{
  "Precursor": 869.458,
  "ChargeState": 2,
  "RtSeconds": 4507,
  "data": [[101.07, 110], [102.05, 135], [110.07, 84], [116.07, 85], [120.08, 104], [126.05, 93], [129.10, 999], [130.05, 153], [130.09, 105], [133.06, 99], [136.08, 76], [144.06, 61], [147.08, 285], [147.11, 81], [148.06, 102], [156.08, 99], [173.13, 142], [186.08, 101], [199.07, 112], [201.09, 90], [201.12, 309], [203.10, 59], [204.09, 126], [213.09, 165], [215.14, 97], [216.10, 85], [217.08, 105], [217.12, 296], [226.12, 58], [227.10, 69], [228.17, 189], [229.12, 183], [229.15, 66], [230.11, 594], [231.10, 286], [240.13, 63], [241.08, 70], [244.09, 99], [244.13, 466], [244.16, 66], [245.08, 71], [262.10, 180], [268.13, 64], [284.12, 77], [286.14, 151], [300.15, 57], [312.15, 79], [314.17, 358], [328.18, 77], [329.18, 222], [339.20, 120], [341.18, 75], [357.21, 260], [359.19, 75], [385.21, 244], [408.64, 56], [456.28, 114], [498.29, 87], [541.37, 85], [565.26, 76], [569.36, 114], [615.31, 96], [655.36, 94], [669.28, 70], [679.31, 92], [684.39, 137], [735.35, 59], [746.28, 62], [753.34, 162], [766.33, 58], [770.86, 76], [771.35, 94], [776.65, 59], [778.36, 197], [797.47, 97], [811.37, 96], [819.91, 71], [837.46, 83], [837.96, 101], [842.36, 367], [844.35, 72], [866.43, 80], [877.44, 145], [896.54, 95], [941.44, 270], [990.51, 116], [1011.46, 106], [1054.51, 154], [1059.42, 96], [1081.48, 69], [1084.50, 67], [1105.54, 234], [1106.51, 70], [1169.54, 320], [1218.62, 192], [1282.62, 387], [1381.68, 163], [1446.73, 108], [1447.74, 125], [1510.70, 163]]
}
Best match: VKEVLDLVYNAM(+15.99)AEK
How sure: confident
PTMs: oxidation on M12; Molecular formula: C77H128N18O25S; Calculated monoisotopic mass: 1736.9019 Da; Protein match: UPF0297 protein GXM18_20580 (GXM18_20580, A0ABX6JEF4); Order taken from the database: A11-E14
Peak assignments:
mz,ion
102.05,immonium E
129.10,y1-H2O+
130.09,y1-NH3+
136.08,immonium Y
147.11,y1+
228.17,b2+
328.18,internal-VLD
329.18,y3-H2O+
339.20,b3-H2O+
357.21,b3+
456.28,b4+
541.37,a5+
565.26,y5+
569.36,b5+
615.31,y6-CH4SO+
679.31,y6+
684.39,b6+
797.47,b7+
819.91,y14++
837.46,precursor-CH4SO++
837.96,precursor-CH4SO++ 13C
842.36,y7+
877.44,y8-CH4SO+
896.54,b8+
941.44,y8+
1054.51,y9+
1105.54,y10-CH4SO+
1169.54,y10+
1218.62,y11-CH4SO+
1282.62,y11+
1381.68,y12+
1446.73,y13-CH4SO+
1447.74,y13-CH4SO+ 13C

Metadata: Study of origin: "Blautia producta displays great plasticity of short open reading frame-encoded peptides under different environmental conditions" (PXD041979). The sample derives from Blautia producta ATCC 27340 = DSM 2950. Sample conditions: strain: DSM 2950; genome: CP039126; material: cells; time: exponential phase; medium: YCFA; extract: low-molecular-weight fraction, basic depletion (ACN/TEAB). Digestion enzyme: trypsin. The method of fragmentation was HCD.